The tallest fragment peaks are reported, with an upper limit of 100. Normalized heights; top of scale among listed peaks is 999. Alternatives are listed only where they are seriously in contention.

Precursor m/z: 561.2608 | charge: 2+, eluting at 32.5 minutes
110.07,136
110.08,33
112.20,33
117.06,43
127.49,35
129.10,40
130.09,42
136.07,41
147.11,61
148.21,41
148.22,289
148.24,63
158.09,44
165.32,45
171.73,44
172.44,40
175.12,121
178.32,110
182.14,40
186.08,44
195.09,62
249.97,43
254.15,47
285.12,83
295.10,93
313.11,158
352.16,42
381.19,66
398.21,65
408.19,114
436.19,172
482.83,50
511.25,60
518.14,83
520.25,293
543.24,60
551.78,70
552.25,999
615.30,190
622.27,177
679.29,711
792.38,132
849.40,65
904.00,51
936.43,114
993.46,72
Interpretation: QGGSLGWM[Oxidation]NR - 99%
Modifications: oxidation on M8
Elemental formula: C46H72N16O15S
Calculated monoisotopic mass: 1120.5084 Da
Cleavages seen: 6 of 9
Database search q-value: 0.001
Assignments: a2 (158.09); y1 (175.12); b2 (186.08); b4-NH3 (313.11); y3 (436.19); prec-H2O^2 (552.25); y5-CH4SO (615.30); y4 (622.27); y5 (679.29); y6 (792.38); y8 (936.43)

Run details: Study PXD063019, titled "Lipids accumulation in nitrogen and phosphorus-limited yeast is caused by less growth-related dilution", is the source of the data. The study's record names Yarrowia lipolytica and Rhodotorula toruloides. Conditions of this sample: strain: IFO0880; material: cells; method: label-free data-dependent acquisition, Orbitrap Fusion Lumos. Peptides were produced with trypsin as the protease. Fragmentation by HCD.